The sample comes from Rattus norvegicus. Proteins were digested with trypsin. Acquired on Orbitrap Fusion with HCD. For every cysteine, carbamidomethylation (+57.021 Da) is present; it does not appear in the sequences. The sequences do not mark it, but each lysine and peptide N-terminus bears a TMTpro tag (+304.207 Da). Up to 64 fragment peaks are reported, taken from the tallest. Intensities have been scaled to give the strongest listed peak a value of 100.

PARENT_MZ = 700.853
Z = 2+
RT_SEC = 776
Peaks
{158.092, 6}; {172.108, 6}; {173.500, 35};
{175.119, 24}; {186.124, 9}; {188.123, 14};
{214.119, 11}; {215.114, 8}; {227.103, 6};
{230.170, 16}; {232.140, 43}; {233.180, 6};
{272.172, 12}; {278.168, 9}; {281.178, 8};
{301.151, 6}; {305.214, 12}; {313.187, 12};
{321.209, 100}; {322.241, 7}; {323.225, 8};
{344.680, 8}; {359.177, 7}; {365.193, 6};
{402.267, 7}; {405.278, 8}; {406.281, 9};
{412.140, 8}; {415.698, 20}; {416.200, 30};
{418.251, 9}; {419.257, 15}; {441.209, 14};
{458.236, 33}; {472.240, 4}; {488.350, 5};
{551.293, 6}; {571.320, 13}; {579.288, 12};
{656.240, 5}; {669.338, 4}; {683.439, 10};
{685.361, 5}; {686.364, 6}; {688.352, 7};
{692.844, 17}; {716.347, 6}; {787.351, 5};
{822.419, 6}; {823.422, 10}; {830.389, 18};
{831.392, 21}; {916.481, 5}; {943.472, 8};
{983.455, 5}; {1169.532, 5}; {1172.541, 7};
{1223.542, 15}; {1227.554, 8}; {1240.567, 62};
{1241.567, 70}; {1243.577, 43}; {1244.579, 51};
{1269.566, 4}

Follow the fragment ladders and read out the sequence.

A neutral mass of 1399.691 Da follows from the precursor at m/z 700.853 with charge 2+.

With water plus a proton (19.018) as the starting point, the y ladder from the C-terminus reads:
y1 175.119: +156.101 = R
y2 232.140: +57.021 = G
y4 458.236: +226.096 = a mass that would fit E + P
y5 571.320: +113.084 = L/I
y6 685.361: +114.041 = N
y7 822.419: +137.058 = H
Beyond the last y ion, up to the whole peptide (MH+): 578.28 = a mass that would fit C(+57.02) + N, after taking off the terminal +304.21

b-ion ladder, read starting at the N-terminus, from a single proton (1.007):
b1 419.257: +418.250 = N with the terminal +304.21
b2 579.288: +160.031 = C(+57.02)
b3 716.347: +137.059 = H
b4 830.389: +114.042 = N
b5 943.472: +113.083 = L/I

Putting the steps together: NCHNL<226.096>GR. This is not a full sequence. Read L as L or I.

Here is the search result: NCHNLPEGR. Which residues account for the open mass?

Gap 226.096 -> PE (226.095)
Whole peptide: calculated 1399.695 Da, measured 1399.691.

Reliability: 0.99
Annotated peaks: y1-NH3 (158.092), y1 (175.119), y2-NH3 (215.114), y2 (232.140), cleaved tag (305.214), HNL internal (365.193), CHN internal (412.140), b4 2+ (415.698), b1 (419.257), y4-NH3 (441.209), y4 (458.236), b5 2+ (472.240), a2 (551.293), y5 (571.320), b2 (579.288), y6 (685.361), a3 (688.352), b3 (716.347), y7 (822.419), b4 (830.389), b5 (943.472)